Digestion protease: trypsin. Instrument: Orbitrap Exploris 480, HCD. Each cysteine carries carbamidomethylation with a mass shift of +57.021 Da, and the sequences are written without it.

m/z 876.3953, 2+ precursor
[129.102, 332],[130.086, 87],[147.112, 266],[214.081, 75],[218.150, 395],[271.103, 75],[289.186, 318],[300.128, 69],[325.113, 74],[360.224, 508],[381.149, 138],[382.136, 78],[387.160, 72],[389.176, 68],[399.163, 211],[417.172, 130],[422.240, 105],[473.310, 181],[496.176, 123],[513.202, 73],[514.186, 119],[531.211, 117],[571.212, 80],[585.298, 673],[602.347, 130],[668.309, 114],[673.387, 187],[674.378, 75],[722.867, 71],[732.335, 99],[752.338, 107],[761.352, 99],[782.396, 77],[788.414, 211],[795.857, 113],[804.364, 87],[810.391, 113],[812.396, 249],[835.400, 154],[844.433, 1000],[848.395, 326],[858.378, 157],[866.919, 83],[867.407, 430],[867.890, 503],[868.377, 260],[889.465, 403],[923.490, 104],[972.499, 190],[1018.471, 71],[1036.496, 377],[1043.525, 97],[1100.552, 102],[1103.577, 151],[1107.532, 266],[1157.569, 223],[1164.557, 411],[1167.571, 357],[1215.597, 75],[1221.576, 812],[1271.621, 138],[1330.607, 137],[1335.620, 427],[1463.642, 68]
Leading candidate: GSSGGANGGAM(ox)TDAEIAAAK - 99%
PTMs: oxidation on M11
Formula: C68H114N22O30S
Calculated monoisotopic mass: 1750.7792 Da
Intensity explained: 57%
Bonds covered: 15 of 19
Ions assigned:
1221.576: y13
360.224: y4
867.890: prec-NH3++
1335.620: y14
1164.557: y12
889.465: y9
218.150: y2
1036.496: y10
129.102: y1-H2O
289.186: y3
147.112: y1
1107.532: y11
399.163: b6-H2O
788.414: y8
972.499: y10-CH4SO
673.387: y7
473.310: y5
1271.621: y14-CH4SO
417.172: b6
602.347: y6
514.186: b7-NH3
531.211: b7
668.309: y14++
795.857: y18-NH3++
752.338: y17-NH3++
1100.552: y12-CH4SO
130.086: y1-NH3
804.364: y18++
571.212: b8-NH3
214.081: b3-H2O
271.103: b4-H2O
513.202: b7-H2O
300.128: internal-GGAN
389.176: a6